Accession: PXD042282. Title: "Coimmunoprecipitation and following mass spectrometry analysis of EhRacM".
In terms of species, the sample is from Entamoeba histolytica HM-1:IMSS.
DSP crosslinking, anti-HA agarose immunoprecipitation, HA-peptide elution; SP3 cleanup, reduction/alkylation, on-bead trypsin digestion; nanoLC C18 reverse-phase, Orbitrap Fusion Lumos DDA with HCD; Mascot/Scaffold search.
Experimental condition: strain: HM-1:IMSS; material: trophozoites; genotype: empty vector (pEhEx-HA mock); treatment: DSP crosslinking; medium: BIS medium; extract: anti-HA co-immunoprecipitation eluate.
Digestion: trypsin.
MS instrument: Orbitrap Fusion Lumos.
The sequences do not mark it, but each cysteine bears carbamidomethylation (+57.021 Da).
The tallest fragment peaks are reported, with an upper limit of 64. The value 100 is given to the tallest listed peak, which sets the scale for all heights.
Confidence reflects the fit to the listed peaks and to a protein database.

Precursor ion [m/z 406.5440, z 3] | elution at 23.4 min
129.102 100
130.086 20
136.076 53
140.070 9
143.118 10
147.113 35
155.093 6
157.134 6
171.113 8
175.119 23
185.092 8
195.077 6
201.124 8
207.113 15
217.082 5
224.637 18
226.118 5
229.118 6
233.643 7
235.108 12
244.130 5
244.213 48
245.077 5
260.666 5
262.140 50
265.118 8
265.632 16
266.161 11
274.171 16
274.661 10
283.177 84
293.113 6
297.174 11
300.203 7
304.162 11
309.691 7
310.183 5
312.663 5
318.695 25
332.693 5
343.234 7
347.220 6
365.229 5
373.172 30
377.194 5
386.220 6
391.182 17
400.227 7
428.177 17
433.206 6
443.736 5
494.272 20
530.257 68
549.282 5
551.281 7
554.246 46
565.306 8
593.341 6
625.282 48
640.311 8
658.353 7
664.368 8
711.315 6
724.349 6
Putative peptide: HKVEVAYEDK (prob. 99%)
Modified residues: none; Calculated mass: 1216.6088 Da; Intensity explained: 45%; Cleavages seen: 8 of 9; From protein: Filamin 2, putative (EHI_104630, C4LZ72); Protein positions: 323-332; Neutral mass: 1216.610 Da; Order not shown by the fragments: H1-K2
Ions assigned: 147.113 = y_1 | 262.140 = y_2 | 391.182 = y_3 | 554.246 = y_4 | 625.282 = y_5 | 724.349 = y_6 | 266.161 = b_2 | 365.229 = b_3 | 494.272 = b_4 | 593.341 = b_5 | 297.174 = b_5++ | 332.693 = b_6++ | 129.102 = y_1-H2O | 130.086 = y_1-NH3 | 244.130 = y_2-H2O | 373.172 = y_3-H2O | 347.220 = b_3-H2O | 136.076 = immonium Y